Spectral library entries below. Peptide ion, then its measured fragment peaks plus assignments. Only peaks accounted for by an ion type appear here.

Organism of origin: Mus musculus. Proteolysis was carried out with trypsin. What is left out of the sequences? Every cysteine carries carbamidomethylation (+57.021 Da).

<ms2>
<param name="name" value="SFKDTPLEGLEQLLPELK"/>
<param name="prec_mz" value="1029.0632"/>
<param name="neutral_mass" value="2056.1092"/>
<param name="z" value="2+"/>
<mz_values>1579.897 1572.830 1571.816 1479.845 1478.844 1268.696 1139.658 1020.549 789.417 712.461 599.375 579.277 561.264 486.292 478.229 468.286 460.222 363.203 345.176 340.188 327.165 276.171 260.197 244.129 242.186 227.102 211.143 207.113 199.107 183.149 147.113 130.086 129.102 120.081</mz_values>
<intensity_values>8 13 9 32 26 10 13 9 5 6 15 34 12 100 22 5 9 7 11 22 6 5 33 6 6 29 8 16 8 6 16 8 80 27</intensity_values>
<label>"y14+" "b14+ 13C" "b14+" "y13+ 13C" "y13+" "y11+" "y10+" "p-NH3++" "b7+" "y6+" "y5+" "b5+" "b5-H2O+" "y4+" "b4+" "y4-H2O+" "b4-H2O+" "b3+" "KDT internal" "PLE internal" "KDT-H2O internal" "FK internal" "y2+" "KD internal" "y2-H2O+" "PE internal" "PL internal" "a2+" "TP internal" "PL-CO internal" "y1+" "y1-NH3+" "y1-H2O+" "Imm-F"</label>
</ms2>
Certainty: 0.99